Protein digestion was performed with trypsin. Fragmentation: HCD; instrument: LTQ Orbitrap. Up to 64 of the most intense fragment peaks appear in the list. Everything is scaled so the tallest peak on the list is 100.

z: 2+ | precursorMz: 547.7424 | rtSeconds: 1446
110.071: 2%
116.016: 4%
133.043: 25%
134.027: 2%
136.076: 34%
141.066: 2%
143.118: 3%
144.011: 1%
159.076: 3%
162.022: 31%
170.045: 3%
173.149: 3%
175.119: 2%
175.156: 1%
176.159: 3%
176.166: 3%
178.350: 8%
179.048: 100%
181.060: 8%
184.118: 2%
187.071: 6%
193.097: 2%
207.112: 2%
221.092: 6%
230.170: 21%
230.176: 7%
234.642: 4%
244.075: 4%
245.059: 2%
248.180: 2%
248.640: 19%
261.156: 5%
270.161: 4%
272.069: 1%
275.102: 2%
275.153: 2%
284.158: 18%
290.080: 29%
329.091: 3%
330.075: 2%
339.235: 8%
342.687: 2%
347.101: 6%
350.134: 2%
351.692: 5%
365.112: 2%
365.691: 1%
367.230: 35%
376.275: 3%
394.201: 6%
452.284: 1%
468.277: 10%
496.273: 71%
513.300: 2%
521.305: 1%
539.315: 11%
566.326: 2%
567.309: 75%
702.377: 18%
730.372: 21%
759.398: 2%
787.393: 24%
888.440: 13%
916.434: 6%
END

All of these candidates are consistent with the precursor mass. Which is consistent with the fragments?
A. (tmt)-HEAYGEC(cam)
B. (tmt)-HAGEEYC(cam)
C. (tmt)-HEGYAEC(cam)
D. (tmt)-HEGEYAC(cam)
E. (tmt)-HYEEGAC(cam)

Option A, (tmt)-HEAYGEC(cam). b and y ion matches: 10 for A, 3 for B, 6 for C, 4 for D and 3 for E.

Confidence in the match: probable, 95%
Fragment matches: y1 (179.048); y3 (365.112); b1 (367.230); b2 (496.273); b3 (567.309); b4 (730.372); b4++ (365.691); b5 (787.393); b5++ (394.201); b6 (916.434); y2-H2O (290.080); y3-H2O (347.101); a1 (339.235); a2 (468.277); a3 (539.315); a4 (702.377); a5 (759.398); a6 (888.440); int. GE-CO (159.076); int. GE (187.071); int. YG-CO (193.097); int. YG (221.092); int. YGE (350.134); immonium H (110.071); immonium C(cam) (133.043); immonium Y (136.076); intact tag (230.170)